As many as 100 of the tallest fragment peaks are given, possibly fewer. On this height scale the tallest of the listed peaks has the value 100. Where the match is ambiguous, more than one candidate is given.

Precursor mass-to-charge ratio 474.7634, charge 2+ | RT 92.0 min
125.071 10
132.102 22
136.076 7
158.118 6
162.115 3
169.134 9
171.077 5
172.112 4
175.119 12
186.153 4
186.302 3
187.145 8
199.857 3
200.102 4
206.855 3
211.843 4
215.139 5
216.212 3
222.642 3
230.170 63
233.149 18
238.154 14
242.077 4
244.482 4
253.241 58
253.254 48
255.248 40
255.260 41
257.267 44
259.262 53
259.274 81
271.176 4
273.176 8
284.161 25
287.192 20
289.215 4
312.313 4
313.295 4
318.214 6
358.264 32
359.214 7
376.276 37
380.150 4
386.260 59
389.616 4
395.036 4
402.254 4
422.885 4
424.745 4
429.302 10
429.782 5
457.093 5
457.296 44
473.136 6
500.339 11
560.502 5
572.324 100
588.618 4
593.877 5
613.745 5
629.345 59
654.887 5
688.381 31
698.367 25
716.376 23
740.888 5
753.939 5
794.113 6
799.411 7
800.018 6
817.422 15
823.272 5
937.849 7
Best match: (+229.16)-GVADGSTI
Estimated probability: 0.99
PTMs: a TMT 6/10/11-plex tag on the N-terminus
Theoretical neutral mass: 947.5127 Da
Error: -0.4 ppm
Matched intensity: 44%
Bonds covered: 7 of 7
Taxon: Mytilus galloprovincialis
Observed mass: 947.512 Da
Order not fixed by the main ion series: none
Fragment annotation:
  132.102 y1
  233.149 y2
  287.192 b1
  386.260 b2
  457.296 b3
  572.324 b4
  629.345 b5
  716.376 b6
  817.422 b7
  215.139 y2-H2O
  698.367 b6-H2O
  799.411 b7-H2O
  358.264 a2
  429.302 a3
  688.381 a6
  230.170 intact tag

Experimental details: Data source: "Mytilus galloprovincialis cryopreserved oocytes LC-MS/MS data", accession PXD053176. The sample was prepared from Mytilus galloprovincialis. Recorded for this sample: material: oocytes; multiplexed conditions: seawater control, DMSO 1.5 M, ethylene glycol 1.5 M, each cryoprotectant with flash freezing or monitored slow freezing; fraction: 1. Proteins were digested with trypsin. Spectra from LTQ Orbitrap Elite.